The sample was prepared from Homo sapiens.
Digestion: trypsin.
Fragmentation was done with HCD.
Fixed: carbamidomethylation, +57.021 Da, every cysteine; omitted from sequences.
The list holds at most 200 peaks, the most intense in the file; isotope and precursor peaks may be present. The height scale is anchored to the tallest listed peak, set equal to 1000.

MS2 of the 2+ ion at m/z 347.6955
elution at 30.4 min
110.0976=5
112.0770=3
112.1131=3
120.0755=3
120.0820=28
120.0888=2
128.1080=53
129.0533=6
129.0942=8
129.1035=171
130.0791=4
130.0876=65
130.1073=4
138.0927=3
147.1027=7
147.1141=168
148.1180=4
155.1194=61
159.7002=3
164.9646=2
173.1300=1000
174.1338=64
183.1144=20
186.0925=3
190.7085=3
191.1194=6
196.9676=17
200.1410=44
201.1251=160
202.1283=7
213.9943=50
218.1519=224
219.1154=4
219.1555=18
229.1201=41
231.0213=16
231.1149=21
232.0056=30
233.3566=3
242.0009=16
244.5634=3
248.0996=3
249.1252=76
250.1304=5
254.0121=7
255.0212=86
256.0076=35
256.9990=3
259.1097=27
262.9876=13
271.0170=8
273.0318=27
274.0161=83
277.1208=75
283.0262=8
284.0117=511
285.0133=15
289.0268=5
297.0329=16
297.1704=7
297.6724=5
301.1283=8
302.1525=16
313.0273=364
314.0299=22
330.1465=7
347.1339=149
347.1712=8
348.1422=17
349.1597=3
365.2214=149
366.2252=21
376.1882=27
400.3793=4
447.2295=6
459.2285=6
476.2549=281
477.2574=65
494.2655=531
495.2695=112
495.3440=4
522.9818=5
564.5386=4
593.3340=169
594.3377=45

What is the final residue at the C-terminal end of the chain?
Lysine (K)

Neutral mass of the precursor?
Mass (neutral) 693.376 Da, computed as (m/z − 1.00728) × 2.

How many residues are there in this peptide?
6 residues long.

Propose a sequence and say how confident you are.
TVEFAK - 0.99

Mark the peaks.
[(173.1300, "a2"), (494.2655, "y4"), (476.2549, "y4-H2O"), (218.1519, "y2"), (129.1035, "y1-H2O"), (593.3340, "y5"), (147.1141, "y1"), (201.1251, "b2"), (365.2214, "y3"), (495.2695, "y4 13C"), (249.1252, "int(EF-CO)"), (277.1208, "int(EF)"), (130.0876, "y1-NH3"), (477.2574, "y4-H2O 13C"), (174.1338, "a2 13C"), (594.3377, "y5 13C"), (200.1410, "y2-H2O"), (229.1201, "int(VE)"), (120.0820, "imm. F"), (376.1882, "int(VEF)"), (259.1097, "int(EF-H2O)"), (366.2252, "y3 13C"), (183.1144, "b2-H2O"), (219.1555, "y2 13C"), (297.1704, "y5(2+)"), (202.1283, "b2 13C"), (459.2285, "b4-H2O"), (191.1194, "int(FA-CO)"), (447.2295, "int(VEFA)"), (297.6724, "y5(2+) 13C"), (250.1304, "int(EF-CO) 13C"), (219.1154, "int(FA)"), (130.1073, "y1-H2O 13C"), (148.1180, "y1 13C")]

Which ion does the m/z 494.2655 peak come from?
m/z 494.2655, ion y4, the last 4 residues (EFAK), charge 1+.

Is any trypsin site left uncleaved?
It has none.